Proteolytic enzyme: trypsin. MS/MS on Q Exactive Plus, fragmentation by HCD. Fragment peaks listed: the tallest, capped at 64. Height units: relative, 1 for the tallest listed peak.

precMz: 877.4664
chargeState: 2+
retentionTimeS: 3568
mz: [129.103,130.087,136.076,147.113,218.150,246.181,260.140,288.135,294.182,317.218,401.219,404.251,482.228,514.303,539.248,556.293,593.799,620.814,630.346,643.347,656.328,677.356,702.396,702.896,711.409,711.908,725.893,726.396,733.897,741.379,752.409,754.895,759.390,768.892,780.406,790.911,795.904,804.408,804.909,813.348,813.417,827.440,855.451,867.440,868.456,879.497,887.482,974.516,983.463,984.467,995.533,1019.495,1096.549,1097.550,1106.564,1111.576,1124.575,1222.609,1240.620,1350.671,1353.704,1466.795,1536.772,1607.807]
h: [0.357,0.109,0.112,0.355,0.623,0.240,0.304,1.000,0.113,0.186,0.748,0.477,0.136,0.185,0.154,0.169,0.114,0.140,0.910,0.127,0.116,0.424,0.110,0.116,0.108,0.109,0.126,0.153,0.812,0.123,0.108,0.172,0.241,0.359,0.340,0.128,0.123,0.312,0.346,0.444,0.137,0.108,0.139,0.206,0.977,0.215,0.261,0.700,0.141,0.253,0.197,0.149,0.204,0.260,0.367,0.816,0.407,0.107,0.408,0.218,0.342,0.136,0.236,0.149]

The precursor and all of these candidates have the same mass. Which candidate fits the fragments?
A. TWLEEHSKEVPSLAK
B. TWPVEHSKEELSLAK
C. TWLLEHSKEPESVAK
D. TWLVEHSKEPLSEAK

Answer: C
Matches (b and y ions) = 12 for A, 9 for B, 29 for C and 12 for D.

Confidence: confident, 99%
Matched peaks:
* 147.113 = y1
* 218.150 = y2
* 317.218 = y3
* 404.251 = y4
* 630.346 = y6
* 759.390 = y7
* 887.482 = y8
* 974.516 = y9
* 1111.576 = y10
* 556.293 = y10^2
* 1240.620 = y11
* 620.814 = y11^2
* 1353.704 = y12
* 677.356 = y12^2
* 1466.795 = y13
* 733.897 = y13^2
* 288.135 = b2
* 401.219 = b3
* 514.303 = b4
* 643.347 = b5
* 780.406 = b6
* 867.440 = b7
* 995.533 = b8
* 1124.575 = b9
* 1350.671 = b11
* 1536.772 = b13
* 768.892 = b13^2
* 1607.807 = b14
* 804.408 = b14^2
* 129.103 = y1-H2O
* 130.087 = y1-NH3
* 741.379 = y7-H2O
* 1222.609 = y11-H2O
* 1106.564 = b9-H2O
* 260.140 = a2
* 752.409 = a6
* 868.456 = p-H2O^2
* 804.909 = b14^2+i